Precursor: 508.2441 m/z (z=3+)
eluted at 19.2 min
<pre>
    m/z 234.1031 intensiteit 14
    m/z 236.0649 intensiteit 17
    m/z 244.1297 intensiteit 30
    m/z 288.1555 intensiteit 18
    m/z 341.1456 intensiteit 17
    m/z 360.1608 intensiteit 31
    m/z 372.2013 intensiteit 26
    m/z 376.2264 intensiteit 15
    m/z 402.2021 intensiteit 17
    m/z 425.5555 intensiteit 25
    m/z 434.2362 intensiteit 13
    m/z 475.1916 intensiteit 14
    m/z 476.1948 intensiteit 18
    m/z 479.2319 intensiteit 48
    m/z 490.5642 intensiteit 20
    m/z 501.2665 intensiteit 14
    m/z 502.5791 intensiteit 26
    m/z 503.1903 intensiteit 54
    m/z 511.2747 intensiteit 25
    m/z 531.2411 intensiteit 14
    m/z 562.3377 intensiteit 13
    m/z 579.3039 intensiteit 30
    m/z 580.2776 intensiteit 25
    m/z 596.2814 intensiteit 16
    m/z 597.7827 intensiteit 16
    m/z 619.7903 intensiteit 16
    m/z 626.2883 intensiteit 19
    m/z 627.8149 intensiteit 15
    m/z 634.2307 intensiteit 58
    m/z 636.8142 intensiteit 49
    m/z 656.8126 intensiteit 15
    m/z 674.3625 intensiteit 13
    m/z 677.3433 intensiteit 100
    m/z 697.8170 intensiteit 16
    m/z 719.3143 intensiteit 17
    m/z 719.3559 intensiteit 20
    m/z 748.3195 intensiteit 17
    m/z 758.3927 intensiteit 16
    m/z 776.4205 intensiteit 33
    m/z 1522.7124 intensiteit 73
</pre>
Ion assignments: y6 at 677.34; y7 +V at 776.42; y10²⁺ +HML at 579.30; y11²⁺ +D at 636.81; y12³⁺ +Y at 479.23; b4 at 503.19; b5 +M at 634.23; y7-H2O at 758.39; y11-H2O²⁺ at 627.81; a4 at 475.19; p-NH3³⁺ at 502.58; internal DKSA at 402.20
Shortlist:
1. SYDHMLVDKSAEK [99%]
Modified residues: none; Matched intensity: 45%; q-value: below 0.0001

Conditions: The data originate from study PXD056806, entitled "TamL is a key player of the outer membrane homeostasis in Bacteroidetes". The sample derives from Flavobacterium johnsoniae. Conditions of this sample: medium: CYE medium. Digestion of the proteins employed trypsin. MS instrument: timsTOF Pro.